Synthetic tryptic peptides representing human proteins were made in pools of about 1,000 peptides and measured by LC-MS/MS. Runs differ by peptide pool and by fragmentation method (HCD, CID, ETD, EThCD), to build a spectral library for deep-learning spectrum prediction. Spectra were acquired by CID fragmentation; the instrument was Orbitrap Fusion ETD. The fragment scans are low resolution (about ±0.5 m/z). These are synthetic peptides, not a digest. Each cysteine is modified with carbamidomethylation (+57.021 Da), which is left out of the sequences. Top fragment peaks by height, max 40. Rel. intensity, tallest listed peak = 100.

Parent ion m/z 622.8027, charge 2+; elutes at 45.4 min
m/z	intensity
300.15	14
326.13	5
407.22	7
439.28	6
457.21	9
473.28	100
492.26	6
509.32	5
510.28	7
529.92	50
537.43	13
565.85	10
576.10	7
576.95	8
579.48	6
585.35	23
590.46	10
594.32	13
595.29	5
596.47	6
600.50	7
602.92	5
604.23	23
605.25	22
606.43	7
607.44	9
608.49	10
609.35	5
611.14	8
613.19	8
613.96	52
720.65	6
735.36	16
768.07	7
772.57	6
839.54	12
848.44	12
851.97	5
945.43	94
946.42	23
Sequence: ADLPLDFHIM[Oxidation]G [secure]
Monoisotopic mass: 1243.5907 Da | Cleavages seen: 6 of 10 | Neutral mass: 1243.591 Da | Specificity: one end was not made by the enzyme
Peaks accounted for:
473.28,y4
735.36,y6
848.44,y7
945.43,y8
529.92,y9^2
300.15,b3
510.28,b5
585.35,b10^2
492.26,b5-H2O
613.96,precursor-H2O^2
946.42,y8 13C